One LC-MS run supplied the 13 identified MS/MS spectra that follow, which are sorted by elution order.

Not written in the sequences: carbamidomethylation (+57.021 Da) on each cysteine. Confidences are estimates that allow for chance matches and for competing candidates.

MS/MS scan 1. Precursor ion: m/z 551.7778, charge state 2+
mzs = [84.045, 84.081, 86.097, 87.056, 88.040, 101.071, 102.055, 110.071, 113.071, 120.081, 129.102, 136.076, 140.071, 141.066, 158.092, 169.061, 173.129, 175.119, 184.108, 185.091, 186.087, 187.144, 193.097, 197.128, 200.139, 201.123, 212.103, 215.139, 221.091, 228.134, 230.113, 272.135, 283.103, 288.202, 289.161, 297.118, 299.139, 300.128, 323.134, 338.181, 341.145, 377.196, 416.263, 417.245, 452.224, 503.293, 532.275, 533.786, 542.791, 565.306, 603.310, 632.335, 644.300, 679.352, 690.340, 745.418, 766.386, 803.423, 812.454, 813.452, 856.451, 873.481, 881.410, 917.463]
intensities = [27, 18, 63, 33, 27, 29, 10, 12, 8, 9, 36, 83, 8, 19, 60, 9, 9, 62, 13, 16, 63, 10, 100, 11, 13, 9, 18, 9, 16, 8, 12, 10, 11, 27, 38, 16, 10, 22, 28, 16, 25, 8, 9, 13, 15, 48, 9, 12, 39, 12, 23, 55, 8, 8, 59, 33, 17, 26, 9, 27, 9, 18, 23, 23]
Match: NANLSADEIR (prob. 0.99)
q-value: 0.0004
Identified fragments: 175.119 (y1 +R) | 288.202 (y2 +I) | 417.245 (y3 +E) | 532.275 (y4 +D) | 603.310 (y5 +A) | 690.340 (y6 +S) | 803.423 (y7 +L) | 917.463 (y8 +N) | 186.087 (b2 +NA) | 300.128 (b3 +N) | 169.061 (b2-NH3) | 283.103 (b3-NH3) | 87.056 (a1) | 158.092 (a2) | 272.135 (a3) | 84.045 (Imm-E-H2O) | 86.097 (Imm-L/I) | 88.040 (Imm-D) | 102.055 (Imm-E)

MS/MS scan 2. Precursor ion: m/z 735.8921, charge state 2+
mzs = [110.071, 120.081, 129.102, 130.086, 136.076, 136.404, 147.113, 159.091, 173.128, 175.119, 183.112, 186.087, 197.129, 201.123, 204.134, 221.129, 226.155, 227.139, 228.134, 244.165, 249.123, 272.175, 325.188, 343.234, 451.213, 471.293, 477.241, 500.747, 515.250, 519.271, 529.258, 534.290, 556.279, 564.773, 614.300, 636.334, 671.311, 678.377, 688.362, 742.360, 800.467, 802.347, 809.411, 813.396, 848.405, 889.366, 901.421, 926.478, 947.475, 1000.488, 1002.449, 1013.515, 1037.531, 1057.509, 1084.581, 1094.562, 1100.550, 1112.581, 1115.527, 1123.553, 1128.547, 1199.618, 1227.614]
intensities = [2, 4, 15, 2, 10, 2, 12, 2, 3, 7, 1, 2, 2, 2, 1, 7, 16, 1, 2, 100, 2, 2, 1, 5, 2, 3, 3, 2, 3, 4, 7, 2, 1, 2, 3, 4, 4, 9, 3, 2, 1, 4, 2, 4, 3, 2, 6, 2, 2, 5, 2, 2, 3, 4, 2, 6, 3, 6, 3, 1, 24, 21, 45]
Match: DGQRVDMVVGAVPK (prob. 0.99)
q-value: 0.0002
Identified fragments: 147.113 (y1 +K) | 244.165 (y2 +P) | 343.234 (y3 +V) | 471.293 (y5 +GA) | 800.467 (y8 +MVV) | 678.377 (y13++) | 556.279 (b5) | 671.311 (b6 +D) | 802.347 (b7 +M) | 901.421 (b8 +V) | 451.213 (b8++) | 1000.488 (b9 +V) | 500.747 (b9++) | 1057.509 (b10 +G) | 529.258 (b10++) | 1128.547 (b11 +A) | 564.773 (b11++) | 1227.614 (b12 +V) | 129.102 (y1-H2O) | 130.086 (y1-NH3) | 226.155 (y2-H2O) | 227.139 (y2-NH3) | 1100.550 (a11) | 1199.618 (a12) | 186.087 (GQ internal) | 197.129 (VP internal) | 228.134 (VGA internal) | 325.188 (GAVP internal)

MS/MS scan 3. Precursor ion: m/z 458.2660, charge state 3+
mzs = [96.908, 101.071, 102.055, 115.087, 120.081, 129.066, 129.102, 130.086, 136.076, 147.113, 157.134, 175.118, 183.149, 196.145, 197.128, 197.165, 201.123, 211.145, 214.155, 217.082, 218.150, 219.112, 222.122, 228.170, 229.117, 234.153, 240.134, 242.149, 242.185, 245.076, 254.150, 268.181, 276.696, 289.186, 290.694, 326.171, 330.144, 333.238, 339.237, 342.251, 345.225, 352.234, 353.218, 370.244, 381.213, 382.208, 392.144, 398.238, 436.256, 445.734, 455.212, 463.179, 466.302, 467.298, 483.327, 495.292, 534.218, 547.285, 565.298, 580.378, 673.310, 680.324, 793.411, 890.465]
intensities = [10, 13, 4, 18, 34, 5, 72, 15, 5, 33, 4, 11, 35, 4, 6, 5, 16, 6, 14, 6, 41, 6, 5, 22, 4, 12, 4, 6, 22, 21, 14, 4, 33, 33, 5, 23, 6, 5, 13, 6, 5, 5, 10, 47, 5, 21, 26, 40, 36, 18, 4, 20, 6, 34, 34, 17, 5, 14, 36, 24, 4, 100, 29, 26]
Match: IKQIPLDEFAAK (prob. 0.99)
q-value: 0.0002
Identified fragments: 147.113 (y1 +K) | 218.150 (y2 +A) | 289.186 (y3 +A) | 436.256 (y4 +F) | 565.298 (y5 +E) | 680.324 (y6 +D) | 793.411 (y7 +L) | 890.465 (y8 +P) | 445.734 (y8++) | 242.185 (b2 +IK) | 370.244 (b3 +Q) | 483.327 (b4 +I) | 580.378 (b5 +P) | 290.694 (b5++) | 129.102 (y1-H2O) | 130.086 (y1-NH3) | 201.123 (y2-NH3) | 547.285 (y5-H2O) | 352.234 (b3-H2O) | 353.218 (b3-NH3) | 466.302 (b4-NH3) | 342.251 (a3) | 183.149 (IP-CO internal) | 211.145 (IP internal) | 214.155 (QI-CO internal) | 217.082 (DE-CO internal) | 219.112 (FA internal) | 229.117 (LD internal) | 242.149 (QI internal) | 245.076 (DE internal) | 326.171 (PLD internal) | 392.144 (DEF internal) | 455.212 (PLDE internal) | 463.179 (DEFA internal) | 467.298 (KQIP internal) | 101.071 (Imm-Q) | 102.055 (Imm-E) | 120.081 (Imm-F)

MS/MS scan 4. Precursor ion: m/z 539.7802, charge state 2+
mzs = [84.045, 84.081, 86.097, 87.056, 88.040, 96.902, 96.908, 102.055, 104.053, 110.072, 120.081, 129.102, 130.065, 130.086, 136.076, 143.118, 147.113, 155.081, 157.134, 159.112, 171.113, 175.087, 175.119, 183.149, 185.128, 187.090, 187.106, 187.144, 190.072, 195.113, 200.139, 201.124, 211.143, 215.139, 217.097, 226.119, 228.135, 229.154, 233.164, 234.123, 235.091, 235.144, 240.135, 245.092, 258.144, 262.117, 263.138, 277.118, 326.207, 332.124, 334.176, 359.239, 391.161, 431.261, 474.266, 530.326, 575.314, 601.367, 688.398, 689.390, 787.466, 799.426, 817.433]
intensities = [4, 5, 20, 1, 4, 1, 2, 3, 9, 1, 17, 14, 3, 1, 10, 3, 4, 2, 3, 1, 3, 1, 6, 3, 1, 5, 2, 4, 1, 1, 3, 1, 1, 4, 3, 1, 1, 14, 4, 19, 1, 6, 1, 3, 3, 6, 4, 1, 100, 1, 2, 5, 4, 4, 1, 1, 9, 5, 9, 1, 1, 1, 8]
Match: NFEITDAIR (prob. 0.99)
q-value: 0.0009
Identified fragments: 175.119 (y1 +R) | 359.239 (y3 +AI) | 474.266 (y4 +D) | 575.314 (y5 +T) | 688.398 (y6 +I) | 817.433 (y7 +E) | 262.117 (b2 +NF) | 391.161 (b3 +E) | 799.426 (y7-H2O) | 245.092 (b2-NH3) | 87.056 (a1) | 234.123 (a2) | 84.045 (Imm-E-H2O) | 86.097 (Imm-L/I) | 88.040 (Imm-D) | 102.055 (Imm-E) | 120.081 (Imm-F)

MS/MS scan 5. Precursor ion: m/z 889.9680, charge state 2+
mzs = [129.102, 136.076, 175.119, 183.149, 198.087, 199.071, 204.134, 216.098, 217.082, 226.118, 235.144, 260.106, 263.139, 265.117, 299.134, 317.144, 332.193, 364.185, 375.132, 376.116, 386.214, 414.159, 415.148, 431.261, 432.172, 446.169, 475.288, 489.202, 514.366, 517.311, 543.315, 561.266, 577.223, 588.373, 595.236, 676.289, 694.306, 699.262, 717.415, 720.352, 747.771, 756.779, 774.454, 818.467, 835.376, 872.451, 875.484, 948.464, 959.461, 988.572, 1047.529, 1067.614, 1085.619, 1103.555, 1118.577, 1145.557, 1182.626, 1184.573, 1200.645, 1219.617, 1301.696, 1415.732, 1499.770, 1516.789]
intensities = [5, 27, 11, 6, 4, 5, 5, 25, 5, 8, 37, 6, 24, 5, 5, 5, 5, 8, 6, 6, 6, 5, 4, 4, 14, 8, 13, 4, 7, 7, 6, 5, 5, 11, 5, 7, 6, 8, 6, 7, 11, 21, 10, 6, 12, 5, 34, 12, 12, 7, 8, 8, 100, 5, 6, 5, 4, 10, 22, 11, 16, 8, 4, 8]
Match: VYTNTDPIGTELGGTLK (prob. 0.90)
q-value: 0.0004
Identified fragments: 475.288 (y5) | 588.373 (y6 +L) | 717.415 (y7 +E) | 818.467 (y8 +T) | 875.484 (y9 +G) | 988.572 (y10 +I) | 1085.619 (y11 +P) | 543.315 (y11++) | 1200.645 (y12 +D) | 1301.696 (y13 +T) | 1415.732 (y14 +N) | 1516.789 (y15 +T) | 263.139 (b2 +VY) | 364.185 (b3 +T) | 694.306 (b6 +NTD) | 129.102 (y1-H2O) | 1067.614 (y11-H2O) | 1182.626 (y12-H2O) | 1499.770 (y15-NH3) | 561.266 (b5-H2O) | 676.289 (b6-H2O) | 235.144 (a2) | 198.087 (TN-H2O internal) | 199.071 (TD-H2O internal) | 216.098 (TN internal) | 217.082 (TD internal) | 265.117 (YT internal) | 299.134 (TNT-H2O internal) | 317.144 (TNT internal) | 432.172 (TNTD internal) | 136.076 (Imm-Y)

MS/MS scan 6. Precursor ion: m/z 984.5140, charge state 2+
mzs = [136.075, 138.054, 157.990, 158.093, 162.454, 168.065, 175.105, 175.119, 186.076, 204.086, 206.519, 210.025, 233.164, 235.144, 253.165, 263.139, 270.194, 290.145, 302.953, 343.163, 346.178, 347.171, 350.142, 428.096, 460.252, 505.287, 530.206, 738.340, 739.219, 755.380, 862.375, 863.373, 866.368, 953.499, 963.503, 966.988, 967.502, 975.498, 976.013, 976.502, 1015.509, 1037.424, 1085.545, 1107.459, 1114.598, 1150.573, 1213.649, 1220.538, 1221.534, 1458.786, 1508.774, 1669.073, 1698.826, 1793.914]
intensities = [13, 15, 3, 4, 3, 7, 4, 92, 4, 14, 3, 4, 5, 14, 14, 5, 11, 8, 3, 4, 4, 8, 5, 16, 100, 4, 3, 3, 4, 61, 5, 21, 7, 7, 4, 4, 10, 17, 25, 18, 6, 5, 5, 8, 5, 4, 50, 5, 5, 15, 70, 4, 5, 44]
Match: LRGNAQDVVNVINDIGDR (prob. 0.90)
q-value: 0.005
Identified fragments: 175.119 (y1 +R) | 290.145 (y2 +D) | 347.171 (y3 +G) | 460.252 (y4 +I) | 1015.509 (y9) | 1114.598 (y10 +V) | 1213.649 (y11 +V) | 1698.826 (y16) | 270.194 (b2 +LR) | 755.380 (b7) | 953.499 (b9 +VV) | 1508.774 (b14) | 1793.914 (b17 +IGD) | 158.093 (y1-NH3) | 253.165 (b2-NH3) | 738.340 (b7-NH3) | 975.498 (precursor-H2O++) | 976.013 (precursor-NH3++) | 343.163 (QDV internal)

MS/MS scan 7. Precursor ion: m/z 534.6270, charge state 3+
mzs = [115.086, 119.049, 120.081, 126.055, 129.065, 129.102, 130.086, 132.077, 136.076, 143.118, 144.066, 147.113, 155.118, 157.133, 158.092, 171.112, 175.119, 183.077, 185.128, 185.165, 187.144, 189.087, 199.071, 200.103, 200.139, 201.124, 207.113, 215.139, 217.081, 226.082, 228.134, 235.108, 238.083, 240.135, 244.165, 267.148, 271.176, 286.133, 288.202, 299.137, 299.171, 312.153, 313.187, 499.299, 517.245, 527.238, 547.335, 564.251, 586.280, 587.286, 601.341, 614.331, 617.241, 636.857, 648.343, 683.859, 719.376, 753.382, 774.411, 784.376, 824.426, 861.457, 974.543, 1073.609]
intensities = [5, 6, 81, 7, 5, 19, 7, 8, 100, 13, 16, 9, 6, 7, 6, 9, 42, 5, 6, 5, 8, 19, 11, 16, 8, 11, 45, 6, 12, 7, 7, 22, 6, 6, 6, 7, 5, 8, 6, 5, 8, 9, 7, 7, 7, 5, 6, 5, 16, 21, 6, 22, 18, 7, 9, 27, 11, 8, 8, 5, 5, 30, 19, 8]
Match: DTIAQVIGEQFRPK (prob. 0.99)
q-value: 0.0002
Identified fragments: 147.113 (y1 +K) | 244.165 (y2 +P) | 547.335 (y4 +FR) | 861.457 (y7 +GEQ) | 974.543 (y8 +I) | 1073.609 (y9 +V) | 601.341 (y10++ +Q) | 636.857 (y11++ +A) | 217.081 (b2 +DT) | 129.102 (y1-H2O) | 130.086 (y1-NH3) | 199.071 (b2-H2O) | 312.153 (b3-H2O) | 719.376 (b13-H2O++) | 189.087 (a2) | 299.171 (AQV internal) | 313.187 (IAQ internal) | 120.081 (Imm-F)

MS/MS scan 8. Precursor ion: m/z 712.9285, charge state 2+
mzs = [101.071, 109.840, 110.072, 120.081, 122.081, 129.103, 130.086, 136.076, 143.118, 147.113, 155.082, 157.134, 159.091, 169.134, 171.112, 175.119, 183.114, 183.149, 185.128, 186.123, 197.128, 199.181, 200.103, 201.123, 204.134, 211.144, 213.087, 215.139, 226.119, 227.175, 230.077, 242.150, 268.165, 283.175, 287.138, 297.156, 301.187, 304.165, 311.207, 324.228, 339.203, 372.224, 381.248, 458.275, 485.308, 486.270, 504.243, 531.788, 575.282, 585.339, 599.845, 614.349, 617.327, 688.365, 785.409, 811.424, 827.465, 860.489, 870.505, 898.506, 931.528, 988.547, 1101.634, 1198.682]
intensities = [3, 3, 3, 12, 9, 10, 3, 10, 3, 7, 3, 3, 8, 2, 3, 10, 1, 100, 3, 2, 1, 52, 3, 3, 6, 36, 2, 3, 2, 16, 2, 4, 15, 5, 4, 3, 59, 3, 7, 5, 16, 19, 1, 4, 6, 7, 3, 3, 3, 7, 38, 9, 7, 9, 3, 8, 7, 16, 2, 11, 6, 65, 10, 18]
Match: IIPIGAFVEIAPGK (prob. 0.99)
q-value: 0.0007
Identified fragments: 147.113 (y1 +K) | 204.134 (y2 +G) | 301.187 (y3 +P) | 372.224 (y4 +A) | 485.308 (y5 +I) | 614.349 (y6 +E) | 860.489 (y8 +FV) | 931.528 (y9 +A) | 988.547 (y10 +G) | 1101.634 (y11 +I) | 1198.682 (y12 +P) | 599.845 (y12++) | 227.175 (b2 +II) | 324.228 (b3 +P) | 129.103 (y1-H2O) | 130.086 (y1-NH3) | 186.123 (y2-H2O) | 283.175 (y3-H2O) | 199.181 (a2) | 143.118 (IG-CO internal) | 155.082 (PG internal) | 157.134 (IA-CO internal) | 171.112 (IG internal) | 183.149 (IP-CO internal) | 185.128 (IA internal) | 211.144 (IP internal) | 226.119 (APG internal) | 242.150 (IGA internal) | 268.165 (PIG internal) | 339.203 (PIGA internal) | 381.248 (IPIG internal) | 486.270 (PIGAF internal) | 585.339 (PIGAFV internal) | 120.081 (Imm-F)

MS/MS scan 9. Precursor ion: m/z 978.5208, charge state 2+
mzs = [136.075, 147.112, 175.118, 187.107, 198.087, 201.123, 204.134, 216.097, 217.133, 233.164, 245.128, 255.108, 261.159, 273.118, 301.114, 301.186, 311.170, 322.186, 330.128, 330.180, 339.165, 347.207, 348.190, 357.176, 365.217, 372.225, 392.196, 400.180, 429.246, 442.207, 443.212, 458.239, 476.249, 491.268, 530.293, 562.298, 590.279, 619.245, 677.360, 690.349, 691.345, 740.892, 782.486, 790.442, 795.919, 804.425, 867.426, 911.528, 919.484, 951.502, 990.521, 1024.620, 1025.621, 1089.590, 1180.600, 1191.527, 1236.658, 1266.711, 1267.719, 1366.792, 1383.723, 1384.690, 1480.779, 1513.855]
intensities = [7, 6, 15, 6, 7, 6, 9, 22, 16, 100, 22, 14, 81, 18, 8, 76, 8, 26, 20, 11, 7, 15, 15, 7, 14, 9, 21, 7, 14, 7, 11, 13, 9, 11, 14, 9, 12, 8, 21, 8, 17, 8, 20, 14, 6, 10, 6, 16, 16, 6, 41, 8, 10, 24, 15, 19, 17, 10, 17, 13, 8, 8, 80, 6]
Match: FLSQPFFVAEIFTGAPGK (prob. 0.99)
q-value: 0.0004
Identified fragments: 147.112 (y1 +K) | 204.134 (y2 +G) | 301.186 (y3 +P) | 372.225 (y4 +A) | 429.246 (y5 +G) | 530.293 (y6 +T) | 677.360 (y7 +F) | 790.442 (y8 +I) | 919.484 (y9 +E) | 990.521 (y10 +A) | 1089.590 (y11 +V) | 1236.658 (y12 +F) | 1383.723 (y13 +F) | 1480.779 (y14 +P) | 740.892 (y14++) | 261.159 (b2 +FL) | 348.190 (b3 +S) | 476.249 (b4 +Q) | 187.107 (y2-NH3) | 795.919 (y15-H2O++) | 330.180 (b3-H2O) | 458.239 (b4-H2O) | 233.164 (a2) | 198.087 (SQ-H2O internal) | 201.123 (LS internal) | 216.097 (SQ internal) | 217.133 (PF-CO internal) | 245.128 (PF internal) | 392.196 (PFF internal) | 562.298 (PFFVA internal) | 691.345 (PFFVAE internal)
Likely interfering peptide: DVDLFVNQIEPALNVIR, charge 2, m/z 978.03; its peaks: 175.118 (y1) | 330.128 (b3) | 443.212 (b4) | 590.279 (b5) | 782.486 (y7) | 911.528 (y8) | 1266.711 (y11)

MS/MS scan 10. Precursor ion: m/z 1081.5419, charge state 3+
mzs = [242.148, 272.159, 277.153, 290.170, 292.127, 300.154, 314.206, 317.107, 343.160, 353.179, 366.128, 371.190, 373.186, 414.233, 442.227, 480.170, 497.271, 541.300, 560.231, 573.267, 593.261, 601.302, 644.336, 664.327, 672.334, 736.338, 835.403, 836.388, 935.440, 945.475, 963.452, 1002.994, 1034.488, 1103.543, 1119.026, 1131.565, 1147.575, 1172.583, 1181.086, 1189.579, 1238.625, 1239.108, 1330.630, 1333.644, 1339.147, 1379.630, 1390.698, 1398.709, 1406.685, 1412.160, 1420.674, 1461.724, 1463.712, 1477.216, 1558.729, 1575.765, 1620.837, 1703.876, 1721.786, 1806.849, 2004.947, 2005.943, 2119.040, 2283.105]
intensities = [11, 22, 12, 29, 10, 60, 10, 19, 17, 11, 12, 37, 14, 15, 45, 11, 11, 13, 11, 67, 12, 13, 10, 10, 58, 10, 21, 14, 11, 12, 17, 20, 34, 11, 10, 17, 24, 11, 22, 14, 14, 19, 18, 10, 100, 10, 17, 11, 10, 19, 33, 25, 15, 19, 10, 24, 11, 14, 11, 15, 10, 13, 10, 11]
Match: AEVAAMVYQALKDANKWDLSGVNSDYIVTA (prob. 0.99)
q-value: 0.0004
Identified fragments: 290.170 (y3 +VTA) | 1238.625 (y12) | 300.154 (b3 +AEV) | 371.190 (b4 +A) | 442.227 (b5 +A) | 573.267 (b6 +M) | 672.334 (b7 +V) | 835.403 (b8 +Y) | 963.452 (b9 +Q) | 1034.488 (b10 +A) | 1147.575 (b11 +L) | 1390.698 (b13 +KD) | 1461.724 (b14 +A) | 1575.765 (b15 +N) | 1703.876 (b16 +K) | 945.475 (b17++ +W) | 2004.947 (b18 +D) | 1002.994 (b18++) | 1131.565 (b21++ +LSG) | 1181.086 (b22++ +V) | 1339.147 (b25++ +NSD) | 1420.674 (b26++ +Y) | 1477.216 (b27++ +I) | 1463.712 (y27-NH3++) | 353.179 (b4-H2O) | 1558.729 (b15-NH3) | 1172.583 (b22-NH3++) | 1330.630 (b25-NH3++) | 1412.160 (b26-NH3++) | 272.159 (a3) | 414.233 (a5) | 644.336 (a7) | 242.148 (VAA internal) | 277.153 (YI internal) | 292.127 (YQ internal) | 314.206 (IVT internal) | 317.107 (NSD internal) | 366.128 (SDY internal) | 373.186 (VAAM internal) | 480.170 (NSDY internal) | 2005.943 (b18 isotope)

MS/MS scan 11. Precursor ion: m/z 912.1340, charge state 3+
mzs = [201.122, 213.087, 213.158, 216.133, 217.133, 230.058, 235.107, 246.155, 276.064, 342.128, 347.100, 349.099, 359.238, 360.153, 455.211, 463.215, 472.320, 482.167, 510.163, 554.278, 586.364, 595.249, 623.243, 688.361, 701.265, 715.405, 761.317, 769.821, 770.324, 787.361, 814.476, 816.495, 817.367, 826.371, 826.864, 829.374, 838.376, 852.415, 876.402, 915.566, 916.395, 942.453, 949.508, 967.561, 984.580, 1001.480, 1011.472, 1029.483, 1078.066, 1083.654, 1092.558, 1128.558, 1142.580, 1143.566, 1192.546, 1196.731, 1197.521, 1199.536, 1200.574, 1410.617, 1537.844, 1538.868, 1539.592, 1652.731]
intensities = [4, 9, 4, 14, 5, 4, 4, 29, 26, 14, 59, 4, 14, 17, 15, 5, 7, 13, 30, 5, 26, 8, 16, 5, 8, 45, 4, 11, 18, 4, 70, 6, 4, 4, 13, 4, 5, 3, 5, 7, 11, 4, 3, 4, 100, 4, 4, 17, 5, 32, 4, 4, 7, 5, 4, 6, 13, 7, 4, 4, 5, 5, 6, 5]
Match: CDAYISKPFDPDELVAVVENLLAR (prob. 0.99)
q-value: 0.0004
Identified fragments: 246.155 (y2 +AR) | 359.238 (y3 +L) | 472.320 (y4 +L) | 586.364 (y5 +N) | 715.405 (y6 +E) | 814.476 (y7 +V) | 984.580 (y9 +AV) | 1083.654 (y10 +V) | 1196.731 (y11 +L) | 1537.844 (y14 +PDE) | 276.064 (b2 +CD) | 347.100 (b3 +A) | 510.163 (b4 +Y) | 623.243 (b5 +I) | 838.376 (b7 +SK) | 1197.521 (b10 +PFD) | 769.821 (b13++ +PDE) | 826.371 (b14++ +L) | 967.561 (y9-NH3) | 761.317 (b13-NH3++) | 817.367 (b14-H2O++) | 1001.480 (b18-H2O++) | 482.167 (a4) | 595.249 (a5) | 201.122 (IS internal) | 213.087 (DP internal) | 213.158 (LV internal) | 216.133 (SK internal) | 235.107 (AY internal) | 342.128 (PDE internal) | 360.153 (PFD internal) | 455.211 (PDEL internal) | 463.215 (DAYI internal) | 554.278 (PDELV internal) | 770.324 (b13++ isotope)

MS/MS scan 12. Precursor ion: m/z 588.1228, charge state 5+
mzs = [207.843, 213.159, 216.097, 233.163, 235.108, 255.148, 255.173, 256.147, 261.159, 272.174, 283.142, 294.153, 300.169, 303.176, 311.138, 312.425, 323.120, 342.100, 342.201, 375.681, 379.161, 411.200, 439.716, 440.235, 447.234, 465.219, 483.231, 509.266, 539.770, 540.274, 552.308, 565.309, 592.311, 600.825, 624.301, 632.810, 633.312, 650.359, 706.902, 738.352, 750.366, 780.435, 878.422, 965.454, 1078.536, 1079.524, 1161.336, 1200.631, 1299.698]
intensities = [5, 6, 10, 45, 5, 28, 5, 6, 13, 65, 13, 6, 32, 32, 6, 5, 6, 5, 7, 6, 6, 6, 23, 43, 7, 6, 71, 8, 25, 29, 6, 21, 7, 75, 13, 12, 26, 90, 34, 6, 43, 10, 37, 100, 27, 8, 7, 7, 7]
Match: KIFSAHFGQLAVIFIWLSGAYFHGAR (prob. 0.99)
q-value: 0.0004
Identified fragments: 303.176 (y3 +GAR) | 440.235 (y4 +H) | 294.153 (y5++ +F) | 750.366 (y6 +Y) | 375.681 (y6++) | 411.200 (y7++ +A) | 878.422 (y8 +G) | 439.716 (y8++) | 965.454 (y9 +S) | 483.231 (y9++) | 1078.536 (y10 +L) | 539.770 (y10++) | 632.810 (y11++ +W) | 565.309 (b10++) | 1200.631 (b11 +A) | 600.825 (b11++) | 1299.698 (b12 +V) | 650.359 (b12++) | 706.902 (b13++ +I) | 780.435 (b14++ +F) | 624.301 (y11-NH3++) | 592.311 (b11-NH3++) | 213.159 (VI internal) | 216.097 (SGA internal) | 233.163 (IF-CO internal) | 235.108 (FS internal) | 261.159 (IF internal) | 272.174 (IW-CO internal) | 283.142 (YF-CO internal) | 300.169 (IW internal) | 311.138 (YF internal) | 379.161 (SGAY internal) | 447.234 (FIW internal) | 540.274 (y10++ isotope)

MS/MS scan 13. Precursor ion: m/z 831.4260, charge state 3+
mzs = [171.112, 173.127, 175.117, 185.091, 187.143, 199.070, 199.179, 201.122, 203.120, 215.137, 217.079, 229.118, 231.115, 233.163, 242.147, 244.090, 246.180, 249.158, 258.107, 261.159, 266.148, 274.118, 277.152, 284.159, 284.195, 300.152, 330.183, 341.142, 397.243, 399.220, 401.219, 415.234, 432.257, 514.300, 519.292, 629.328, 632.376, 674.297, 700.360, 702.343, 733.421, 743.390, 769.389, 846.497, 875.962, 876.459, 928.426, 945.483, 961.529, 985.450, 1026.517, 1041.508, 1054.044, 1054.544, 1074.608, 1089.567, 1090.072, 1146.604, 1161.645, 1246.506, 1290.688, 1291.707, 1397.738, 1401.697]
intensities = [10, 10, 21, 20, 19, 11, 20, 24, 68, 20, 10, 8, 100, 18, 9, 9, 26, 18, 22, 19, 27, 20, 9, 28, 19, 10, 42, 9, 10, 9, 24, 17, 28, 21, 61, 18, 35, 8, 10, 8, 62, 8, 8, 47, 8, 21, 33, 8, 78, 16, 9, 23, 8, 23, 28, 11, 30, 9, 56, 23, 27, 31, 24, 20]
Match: VMVALDASESAQESLDLTLSWVK (prob. 0.99)
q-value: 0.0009
Identified fragments: 246.180 (y2 +VK) | 432.257 (y3 +W) | 519.292 (y4 +S) | 632.376 (y5 +L) | 733.421 (y6 +T) | 846.497 (y7 +L) | 961.529 (y8 +D) | 1074.608 (y9 +L) | 1161.645 (y10 +S) | 1290.688 (y11 +E) | 231.115 (b2 +VM) | 330.183 (b3 +V) | 401.219 (b4 +A) | 514.300 (b5 +L) | 629.328 (b6 +D) | 700.360 (b7 +A) | 415.234 (y3-NH3) | 769.389 (b8-H2O) | 985.450 (b10-H2O) | 203.120 (a2) | 171.112 (VA internal) | 173.127 (SL-CO internal) | 187.143 (LT-CO internal) | 199.070 (SE-H2O internal) | 201.122 (SL internal) | 215.137 (LT internal) | 217.079 (SE internal) | 229.118 (LD internal) | 258.107 (QE internal) | 274.118 (SW internal) | 284.195 (VAL internal) | 300.152 (ALD internal) | 399.220 (VALD internal)

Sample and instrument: This one is from Phormidium sp. OSCR. Recorded for this sample: material: cell pellet; treatment: 13C-bicarbonate (2% 13C); setting: stirred photobioreactor, 16:8 h light:dark. The proteins underwent trypsin digestion. The fragmentation method was HCD, and the measurements were made on Q Exactive.